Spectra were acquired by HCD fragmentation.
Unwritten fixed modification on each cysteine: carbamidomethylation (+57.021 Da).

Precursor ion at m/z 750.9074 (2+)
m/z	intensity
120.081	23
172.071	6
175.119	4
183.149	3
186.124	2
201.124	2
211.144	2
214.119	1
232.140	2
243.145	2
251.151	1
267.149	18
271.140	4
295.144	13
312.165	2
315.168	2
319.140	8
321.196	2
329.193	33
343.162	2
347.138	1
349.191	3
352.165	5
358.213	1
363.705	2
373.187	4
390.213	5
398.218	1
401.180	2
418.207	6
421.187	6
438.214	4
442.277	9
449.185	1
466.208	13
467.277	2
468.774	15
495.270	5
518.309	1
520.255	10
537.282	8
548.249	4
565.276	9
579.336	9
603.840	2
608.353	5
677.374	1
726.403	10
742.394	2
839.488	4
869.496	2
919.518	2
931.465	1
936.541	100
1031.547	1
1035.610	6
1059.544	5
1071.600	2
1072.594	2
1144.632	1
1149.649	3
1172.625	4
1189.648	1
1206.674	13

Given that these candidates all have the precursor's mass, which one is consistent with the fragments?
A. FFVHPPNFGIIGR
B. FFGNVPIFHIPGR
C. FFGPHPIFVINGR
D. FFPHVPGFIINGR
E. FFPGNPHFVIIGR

B (FFGNVPIFHIPGR).

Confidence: 99%
Marked peaks: 936.541 = y8; 329.193 = y3; 120.081 = F immonium; 267.149 = a2; 468.774 = y8(2+); 466.208 = b4; 295.144 = b2; 1206.674 = y11; 726.403 = y6; 579.336 = y5; 565.276 = b5; 442.277 = y4; 319.140 = FGN internal; 537.282 = a5; 418.207 = FGNV internal; 1035.610 = y9; 172.071 = GN internal; 608.353 = PIFHI internal; 495.270 = PIFH internal; 352.165 = b3; 1059.544 = b9; 271.140 = GNV internal; 548.249 = b5-NH3; 839.488 = y7; 175.119 = y1; 438.214 = a4; 1172.625 = b10; 183.149 = PI-CO internal; 1149.649 = y10; 363.705 = y6(2+); 919.518 = y8-NH3; 742.394 = precursor-NH3(2+); 186.124 = NV-CO internal; 603.840 = y11(2+); 211.144 = PI internal; 312.165 = y3-NH3; 232.140 = y2; 677.374 = y12(2+); 1144.632 = a10; 358.213 = PIF internal; 518.309 = y9(2+); 398.218 = IFH internal; 449.185 = b4-NH3; 1031.547 = a9; 214.119 = NV internal; 251.151 = HI internal; 1189.648 = y11-NH3